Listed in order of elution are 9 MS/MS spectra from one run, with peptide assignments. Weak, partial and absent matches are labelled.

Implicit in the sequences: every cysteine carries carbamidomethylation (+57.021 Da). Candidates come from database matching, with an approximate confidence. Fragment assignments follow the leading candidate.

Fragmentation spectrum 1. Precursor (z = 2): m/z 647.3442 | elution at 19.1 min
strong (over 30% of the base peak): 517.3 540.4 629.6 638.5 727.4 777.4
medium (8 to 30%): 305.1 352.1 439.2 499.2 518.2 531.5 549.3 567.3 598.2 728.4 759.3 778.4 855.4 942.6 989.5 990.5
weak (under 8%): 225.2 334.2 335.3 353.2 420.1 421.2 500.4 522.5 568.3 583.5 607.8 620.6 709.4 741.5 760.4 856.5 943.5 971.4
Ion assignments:
305.1: y3
420.1: y4
517.3: y5
727.4: y7
855.4: y8
942.6: y9
540.4: y10++
352.1: b3
439.2: b4
567.3: b5
777.4: b7
989.5: b9
499.2: y5-H2O
709.4: y7-H2O
531.5: y10-H2O++
334.2: b3-H2O
421.2: b4-H2O
549.3: b5-H2O
759.3: b7-H2O
971.4: b9-H2O
638.5: precursor-H2O++
500.4: y5-H2O M+1
518.2: y5 M+1
568.3: b5 M+1
728.4: y7 M+1
778.4: b7 M+1
943.5: y9 M+1
990.5: b9 M+1
Likeliest peptide: VDHSKPIPN(deam)GTK (near certain, 99%)
Modifications: deamidation on N9
Share of listed intensity explained: 85%
Order not shown by the fragments: V1-D2, P6-I7, G10-K12

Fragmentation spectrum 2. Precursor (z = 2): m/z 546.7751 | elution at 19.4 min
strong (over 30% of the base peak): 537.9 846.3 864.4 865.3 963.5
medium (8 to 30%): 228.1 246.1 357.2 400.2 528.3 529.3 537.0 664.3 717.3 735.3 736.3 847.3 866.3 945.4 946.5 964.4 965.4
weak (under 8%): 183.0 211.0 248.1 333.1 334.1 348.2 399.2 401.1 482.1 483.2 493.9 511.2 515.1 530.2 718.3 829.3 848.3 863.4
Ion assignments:
246.1: y2
664.3: y5
735.3: y6
864.4: y7
963.5: y8
482.1: y8++
228.1: b2
357.2: b3
717.3: b6
846.3: b7
945.4: b8
211.0: b2-NH3
829.3: b7-NH3
400.2: a4
537.0: precursor-H2O++
736.3: y6 M+1
865.3: y7 M+1
946.5: b8 M+1
964.4: y8 M+1
Likeliest peptide: KVEACEEVK isolated at M+1 (near certain, 99%)
Modifications: only the fixed ones
Share of listed intensity explained: 62%
Order not shown by the fragments: C5-E6

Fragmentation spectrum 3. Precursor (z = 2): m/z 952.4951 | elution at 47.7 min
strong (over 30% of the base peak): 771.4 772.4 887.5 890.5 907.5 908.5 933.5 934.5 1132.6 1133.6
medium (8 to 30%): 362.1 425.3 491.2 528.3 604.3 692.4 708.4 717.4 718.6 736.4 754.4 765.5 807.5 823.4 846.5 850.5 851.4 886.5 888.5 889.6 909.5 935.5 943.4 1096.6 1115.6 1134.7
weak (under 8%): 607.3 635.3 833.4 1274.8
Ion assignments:
771.4: y8
1096.6: y11
807.5: b7
1132.6: b10
1274.8: b12
754.4: y8-NH3
887.5: b8-NH3
1115.6: b10-NH3
886.5: y9 or b8-H2O
772.4: y8 M+1
888.5: b8-NH3 M+1
1133.6: b10 M+1
Likeliest peptide: RIHGETIPLDAAPGGENR isolated at M+1 (toss-up, 60%)

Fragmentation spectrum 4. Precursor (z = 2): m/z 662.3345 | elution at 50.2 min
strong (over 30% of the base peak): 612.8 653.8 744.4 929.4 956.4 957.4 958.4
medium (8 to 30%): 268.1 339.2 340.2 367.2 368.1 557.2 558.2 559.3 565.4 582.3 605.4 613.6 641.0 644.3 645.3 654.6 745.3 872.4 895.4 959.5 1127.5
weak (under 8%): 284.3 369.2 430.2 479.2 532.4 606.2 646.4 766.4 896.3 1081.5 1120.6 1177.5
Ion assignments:
744.4: y7
430.2: y8++
956.4: y9
612.8: y12++
367.2: b4
339.2: a4
653.8: precursor-NH3++
745.3: y7 M+1
Likeliest peptide: VPGLPDGEPQEGK isolated at M+1 (likely, 80%)

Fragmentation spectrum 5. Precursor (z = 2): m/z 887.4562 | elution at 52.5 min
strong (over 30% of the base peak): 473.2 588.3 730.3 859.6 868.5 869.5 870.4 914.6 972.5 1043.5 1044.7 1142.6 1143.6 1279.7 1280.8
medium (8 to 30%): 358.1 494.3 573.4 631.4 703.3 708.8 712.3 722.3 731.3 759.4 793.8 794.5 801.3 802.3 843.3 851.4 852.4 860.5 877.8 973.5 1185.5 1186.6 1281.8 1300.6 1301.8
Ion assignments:
473.2: y4
588.3: y5
703.3: y6
859.6: y8
972.5: y9
1043.5: y10
1142.6: y11
1279.7: y12
708.8: y13++
793.8: y15++
494.3: b5
730.3: b7
801.3: b8
1185.5: b12
1300.6: b13
712.3: b7-H2O
631.4: b6 or y12-H2O++
877.8: precursor-H2O++
731.3: b7 M+1
860.5: y8 M+1
973.5: y9 M+1
1044.7: y10 M+1
1143.6: y11 M+1
1186.6: b12 M+1
1280.8: y12 M+1
1301.8: b13 M+1
Likeliest peptide: GEGIHHVALGVDDIQGR isolated at M+1 (near certain, 99%)
Modifications: none
Share of listed intensity explained: 71%
Order not shown by the fragments: G1-E2, G3-I4, G10-V11, I14-R17

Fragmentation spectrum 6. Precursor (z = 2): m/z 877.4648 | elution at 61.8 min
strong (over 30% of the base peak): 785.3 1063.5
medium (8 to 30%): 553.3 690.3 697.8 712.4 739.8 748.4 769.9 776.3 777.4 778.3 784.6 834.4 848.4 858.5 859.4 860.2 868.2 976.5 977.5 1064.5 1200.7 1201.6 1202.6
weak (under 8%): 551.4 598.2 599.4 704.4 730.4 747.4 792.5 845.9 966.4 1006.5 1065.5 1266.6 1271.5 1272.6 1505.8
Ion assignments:
551.4: y5
777.4: y7
848.4: y8
1006.5: y10
1063.5: y11
1200.7: y12
1271.5: y13
785.3: y16++
553.3: b6
690.3: b7
747.4: b8
834.4: b9
976.5: b11
1202.6: b13
1505.8: b16
730.4: b8-NH3
868.2: precursor-H2O++
778.3: y7 M+1
977.5: b11 M+1
1064.5: y11 M+1
1201.6: y12 M+1
Likeliest peptide: LAPSLAHGSAAPEGFVTK isolated at M+1 (very likely, 90%)
Modifications: none
Share of listed intensity explained: 68%
Order not shown by the fragments: L1-A2, P3-L5, P12-E13, G14-V16, T17-K18

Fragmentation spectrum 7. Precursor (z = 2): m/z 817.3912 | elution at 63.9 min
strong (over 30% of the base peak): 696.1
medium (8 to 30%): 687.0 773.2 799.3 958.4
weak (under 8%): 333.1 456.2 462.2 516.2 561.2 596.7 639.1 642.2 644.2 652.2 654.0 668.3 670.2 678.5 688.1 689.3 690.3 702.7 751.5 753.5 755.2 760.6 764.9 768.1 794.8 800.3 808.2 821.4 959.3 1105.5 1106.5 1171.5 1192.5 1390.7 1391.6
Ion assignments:
333.1: y3
462.2: y4
561.2: y5
690.3: y6
821.4: y7
958.4: y8
1105.5: y9
1192.5: y10
596.7: y10++
1390.7: y12
696.1: y12++
1171.5: b10
687.0: y12-H2O++
959.3: y8 M+1
1106.5: y9 M+1
1391.6: y12 M+1
Likeliest peptide: LEPTSFHMEVEGTR isolated at M+1 (near certain, 99%)
Modifications: none
Share of listed intensity explained: 60%
Order not shown by the fragments: L1-E2, P3-T4, G12-R14

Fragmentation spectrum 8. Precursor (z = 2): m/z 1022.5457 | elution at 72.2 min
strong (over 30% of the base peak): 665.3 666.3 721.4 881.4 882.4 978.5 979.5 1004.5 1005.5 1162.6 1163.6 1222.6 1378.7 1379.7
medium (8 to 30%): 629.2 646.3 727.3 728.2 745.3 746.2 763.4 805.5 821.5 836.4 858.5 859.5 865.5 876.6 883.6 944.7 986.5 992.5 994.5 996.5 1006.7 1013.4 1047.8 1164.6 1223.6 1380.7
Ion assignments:
881.4: y7
996.5: y8
1222.6: y10
1378.7: y11
821.5: b8
1162.6: b11
763.4: y6-NH3
978.5: y8-H2O
665.3: y5 or b7
882.4: y7 M+1
979.5: y8-H2O M+1
1163.6: b11 M+1
1223.6: y10 M+1
1379.7: y11 M+1
Likeliest peptide: GVPSPVKRPEDTDMVIFR isolated at M+1 (likely, 65%)

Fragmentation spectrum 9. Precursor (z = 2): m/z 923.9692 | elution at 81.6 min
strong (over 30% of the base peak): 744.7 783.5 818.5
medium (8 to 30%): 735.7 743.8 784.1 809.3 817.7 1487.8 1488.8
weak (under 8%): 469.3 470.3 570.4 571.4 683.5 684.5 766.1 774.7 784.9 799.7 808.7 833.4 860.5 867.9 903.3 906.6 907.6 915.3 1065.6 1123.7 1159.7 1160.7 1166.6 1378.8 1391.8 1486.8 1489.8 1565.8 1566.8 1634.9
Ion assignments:
469.3: y4
570.4: y5
683.5: y6
1159.7: y10
1486.8: y13
743.8: y13++
817.7: y14++
Likeliest peptide: IVFPDDTEMDLTPKPK isolated at M+1 (very likely, 85%)
Modifications: none
Share of listed intensity explained: 14%
Order not shown by the fragments: I1-V2, P4-D6, T7-D10, P13-K16

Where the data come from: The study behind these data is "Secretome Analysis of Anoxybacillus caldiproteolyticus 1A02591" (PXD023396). The origin of the sample is Thermaerobacillus caldiproteolyticus. The proteins had been digested by trypsin. Instrument = LTQ Orbitrap Elite; fragmentation = CID. Fragment masses are of low resolution, good to about 0.5 m/z.